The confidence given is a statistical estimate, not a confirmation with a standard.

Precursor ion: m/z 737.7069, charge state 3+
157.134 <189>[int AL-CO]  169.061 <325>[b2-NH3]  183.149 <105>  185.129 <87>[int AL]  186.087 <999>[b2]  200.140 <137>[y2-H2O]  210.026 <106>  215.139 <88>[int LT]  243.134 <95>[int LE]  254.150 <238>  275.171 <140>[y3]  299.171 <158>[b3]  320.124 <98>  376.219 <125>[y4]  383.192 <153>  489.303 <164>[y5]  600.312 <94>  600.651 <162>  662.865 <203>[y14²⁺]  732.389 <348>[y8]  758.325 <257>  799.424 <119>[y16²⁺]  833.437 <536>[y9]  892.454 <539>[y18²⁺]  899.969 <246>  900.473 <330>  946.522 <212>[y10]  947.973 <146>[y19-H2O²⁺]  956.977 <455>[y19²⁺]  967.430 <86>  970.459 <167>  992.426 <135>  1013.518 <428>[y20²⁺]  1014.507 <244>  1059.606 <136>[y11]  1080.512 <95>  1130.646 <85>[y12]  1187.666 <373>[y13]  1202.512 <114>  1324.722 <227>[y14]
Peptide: ANLEDAC[+57.0215]LHGALLTGADLTGAK
Assignment confidence: 99%
PTMs: carbamidomethylation on C7; Chemical formula: C93H155N27O33S; Monoisotopic mass: 2210.1001 Da; Error: -0.6 ppm; Bonds covered: 14 of 21; From protein: Sll0414 protein (sll0414, Q55112); Position in protein: 114-135; Taxon: Synechocystis sp.; Stretches of unproven order: A1-N2, D5-A6, C7-L8, G15-D17, G20-K22

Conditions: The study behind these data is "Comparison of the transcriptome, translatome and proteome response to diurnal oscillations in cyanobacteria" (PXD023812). Organism: Synechocystis sp. PCC 6803 substr. GT-I. Bead-beating lysis in 8 M urea/TEAB, DTT/CAA reduction-alkylation, Lys-C then trypsin digestion, C18 Sep-Pak cleanup; nanoLC on 50 cm C18 column, 90 min gradient, Q Exactive HF data-dependent Top 8 acquisition. Conditions of this sample: strain: PCC 6803 substrain GT-I; material: cells; medium: BG-11; setting: turbidostat photobioreactor, artificial day-night light regime, 7% CO2. The protease here was trypsin. Instrument and fragmentation method: Q Exactive HF, HCD.